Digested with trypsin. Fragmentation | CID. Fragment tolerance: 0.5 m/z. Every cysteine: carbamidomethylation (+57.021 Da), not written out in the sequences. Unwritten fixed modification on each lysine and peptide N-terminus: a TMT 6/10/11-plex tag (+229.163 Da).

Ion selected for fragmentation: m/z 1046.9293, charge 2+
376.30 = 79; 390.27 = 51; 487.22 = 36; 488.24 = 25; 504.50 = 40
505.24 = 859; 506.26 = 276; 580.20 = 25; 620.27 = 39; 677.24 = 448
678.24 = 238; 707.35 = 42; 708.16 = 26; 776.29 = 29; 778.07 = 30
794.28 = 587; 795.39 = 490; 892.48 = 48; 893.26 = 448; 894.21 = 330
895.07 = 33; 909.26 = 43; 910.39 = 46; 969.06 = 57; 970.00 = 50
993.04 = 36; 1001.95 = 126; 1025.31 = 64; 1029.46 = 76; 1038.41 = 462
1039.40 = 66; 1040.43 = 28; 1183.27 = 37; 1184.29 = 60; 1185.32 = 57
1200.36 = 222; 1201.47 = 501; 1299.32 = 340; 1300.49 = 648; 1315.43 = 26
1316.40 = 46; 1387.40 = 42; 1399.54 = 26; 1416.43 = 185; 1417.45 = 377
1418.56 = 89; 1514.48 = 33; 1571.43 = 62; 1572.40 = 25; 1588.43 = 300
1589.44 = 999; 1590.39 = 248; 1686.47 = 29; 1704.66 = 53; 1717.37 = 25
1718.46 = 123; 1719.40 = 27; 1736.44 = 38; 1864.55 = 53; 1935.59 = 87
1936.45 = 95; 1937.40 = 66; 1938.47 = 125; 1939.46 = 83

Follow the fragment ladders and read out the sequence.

With a charge of 2+, the precursor at m/z 1046.9293 amounts to 2091.844 Da as a neutral molecule.

The y ladder begins at 19.018 (water plus a proton) and is read from the C-terminus:
y1 376.30: +357.28 = K(+229.16)
y2 505.24: +128.94 = E
y3 620.27: +115.03 = D
y4 707.35: +87.08 = S
y5 794.28: +86.93 = S
y6 909.26: +114.98 = D
y8 1200.36: +291.10 = tentatively C(+57.02) + M, or Q + Y, order unknown
y9 1315.43: +115.07 = D
y10 1416.43: +101.00 = T
End of the y ladder to MH+: 676.42 = a gap that this step does not resolve

b series, read from the N-terminus, beginning at a proton (1.007):
b1 390.27: +389.26 = C(+57.02) with the terminal +229.16
b? 677.24: +286.97 = tentatively M + R, or T + W, order unknown
b? 778.07: +100.83 = T
b? 893.26: +115.19 = D
b? 1184.29: +291.03 = tentatively C(+57.02) + M, or Q + Y, order unknown
b? 1299.32: +115.03 = D
b? 1717.37: +418.05 = a gap that this step does not resolve
How far from the last b ion to MH+ minus water? 357.47 = K(+229.16)

So far the sequence reads C[gap 286.97]TD[gap 291.03]DSSDEK, with masses in place of the unread parts.

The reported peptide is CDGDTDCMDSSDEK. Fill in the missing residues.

Gap 286.97 -> DGD (287.075)
Gap 291.03 -> C[Carbamidomethyl]M (291.071)
Its calculated mass is 2091.844 Da, and the precursor gives 2091.844.

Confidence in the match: almost certain
Assignments:
* 505.24 = y2
* 794.28 = y5
* 893.26 = b6
* 677.24 = b4
* 1299.32 = b9
* 894.21 = b6 M+1
* 1588.43 = y12 or b12
* 506.26 = y2 M+1
* 678.24 = b4 M+1
* 1200.36 = y8
* 1416.43 = y10
* 376.30 = y1
* 1025.31 = a7
* 1184.29 = b8
* 390.27 = b1
* 909.26 = y6
* 707.35 = y4
* 620.27 = y3
* 1514.48 = y11-NH3
* 778.07 = b5
* 1686.47 = y13-NH3
* 776.29 = y5-H2O
* 1399.54 = y10-NH3
* 1315.43 = y9
* 1717.37 = b13